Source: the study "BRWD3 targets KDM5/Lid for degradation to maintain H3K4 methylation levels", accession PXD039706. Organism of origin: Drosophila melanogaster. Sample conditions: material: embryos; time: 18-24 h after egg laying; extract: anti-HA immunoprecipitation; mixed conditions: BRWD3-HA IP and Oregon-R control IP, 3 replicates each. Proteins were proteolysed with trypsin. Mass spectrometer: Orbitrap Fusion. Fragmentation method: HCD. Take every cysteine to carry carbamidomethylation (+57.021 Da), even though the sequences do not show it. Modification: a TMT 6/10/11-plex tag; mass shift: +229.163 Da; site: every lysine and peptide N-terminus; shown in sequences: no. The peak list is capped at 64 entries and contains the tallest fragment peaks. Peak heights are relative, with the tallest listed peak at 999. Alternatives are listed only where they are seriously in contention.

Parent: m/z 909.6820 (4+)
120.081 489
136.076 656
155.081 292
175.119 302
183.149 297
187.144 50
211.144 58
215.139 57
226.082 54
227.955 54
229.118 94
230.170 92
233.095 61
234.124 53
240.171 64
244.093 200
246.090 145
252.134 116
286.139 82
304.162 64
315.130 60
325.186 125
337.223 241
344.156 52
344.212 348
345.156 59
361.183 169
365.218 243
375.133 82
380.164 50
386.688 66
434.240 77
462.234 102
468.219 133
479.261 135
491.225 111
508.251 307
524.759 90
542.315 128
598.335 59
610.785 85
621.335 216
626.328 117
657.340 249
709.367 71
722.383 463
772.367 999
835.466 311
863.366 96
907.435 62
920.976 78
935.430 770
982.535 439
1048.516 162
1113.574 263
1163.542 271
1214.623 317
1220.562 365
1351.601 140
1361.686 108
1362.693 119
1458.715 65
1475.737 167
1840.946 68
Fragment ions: 120.081 is imm(F); 136.076 is imm(Y); 155.081 is int PG; 175.119 is y(1); 183.149 is int PI-CO; 187.144 is int LT-CO; 211.144 is int PI; 215.139 is int LT; 226.082 is int NE-H2O; 229.118 is int LD; 230.170 is tag ion; 233.095 is int TM; 244.093 is int NE; 246.090 is int MN; 252.134 is int PGP; 286.139 is int LDG; 304.162 is y(2); 315.130 is int NEA; 325.186 is int PIN; 344.156 is y(3)-NH3; 344.212 is b(1); 361.183 is y(3); 365.218 is int PGPI; 375.133 is int MNE; 380.164 is int FTM; 479.261 is int PGPIN; 491.225 is y(4)-NH3; 508.251 is y(4); 542.315 is b(3); 621.335 is y(5); 626.328 is int PGPINF; 657.340 is b(4); 722.383 is y(6); 772.367 is b(5); 835.466 is y(7); 907.435 is a(6); 935.430 is b(6); 982.535 is y(8); 1048.516 is b(7); 1113.574 is y(9); 1163.542 is b(8); 1214.623 is y(10); 1220.562 is b(9); 1351.601 is b(10); 1361.686 is y(11); 1362.693 is y(11) 13C; 1458.715 is y(12)-NH3; 1475.737 is y(12)
Interpretation: NPTDDYLDGMMNEAPGPINFTMFLTLFGER, probability 99%
Modifications: only the fixed ones
Error: +0.1 ppm
Explained intensity: 88%
Backbone bonds with an ion: 21 of 29
Order taken from the database: P2-T3, M11-I18